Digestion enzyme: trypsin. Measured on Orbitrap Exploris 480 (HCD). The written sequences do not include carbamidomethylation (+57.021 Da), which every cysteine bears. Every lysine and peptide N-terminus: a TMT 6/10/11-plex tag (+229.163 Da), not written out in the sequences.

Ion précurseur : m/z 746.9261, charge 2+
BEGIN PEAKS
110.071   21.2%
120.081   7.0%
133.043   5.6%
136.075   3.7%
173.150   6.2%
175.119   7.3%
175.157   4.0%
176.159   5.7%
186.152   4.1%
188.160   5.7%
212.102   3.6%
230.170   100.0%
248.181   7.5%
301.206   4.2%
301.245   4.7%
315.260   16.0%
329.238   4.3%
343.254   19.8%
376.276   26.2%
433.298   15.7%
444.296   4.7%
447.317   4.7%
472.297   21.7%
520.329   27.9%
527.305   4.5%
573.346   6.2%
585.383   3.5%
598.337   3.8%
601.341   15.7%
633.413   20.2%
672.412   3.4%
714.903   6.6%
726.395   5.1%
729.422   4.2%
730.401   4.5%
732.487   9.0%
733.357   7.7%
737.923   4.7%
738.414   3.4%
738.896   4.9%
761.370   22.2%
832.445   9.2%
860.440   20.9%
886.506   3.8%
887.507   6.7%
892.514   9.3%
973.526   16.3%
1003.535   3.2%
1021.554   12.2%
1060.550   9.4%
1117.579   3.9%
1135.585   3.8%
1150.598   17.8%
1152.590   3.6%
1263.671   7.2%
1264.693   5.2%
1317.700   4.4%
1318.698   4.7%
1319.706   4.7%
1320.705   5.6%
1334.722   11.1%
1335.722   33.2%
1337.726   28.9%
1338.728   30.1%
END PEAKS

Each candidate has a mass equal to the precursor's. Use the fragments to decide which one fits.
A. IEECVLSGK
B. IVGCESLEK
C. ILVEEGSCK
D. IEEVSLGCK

Final answer: A, IEECVLSGK. b and y ions matched: 16 for A, 4 for B, 4 for C and 8 for D.

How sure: 99%
Explained peaks: 133.04 (imm C(cam)), 230.17 (whole tag), 315.26 (a1), 343.25 (b1), 376.28 (y1), 433.30 (y2), 472.30 (b2), 520.33 (y3), 573.35 (a3), 601.34 (b3), 633.41 (y4), 732.49 (y5), 737.92 (precursor-H2O^2+), 738.41 (precursor-NH3^2+), 761.37 (b4), 832.45 (a5), 860.44 (b5), 892.51 (y6), 973.53 (b6), 1021.55 (y7), 1060.55 (b7), 1117.58 (b8), 1150.60 (y8)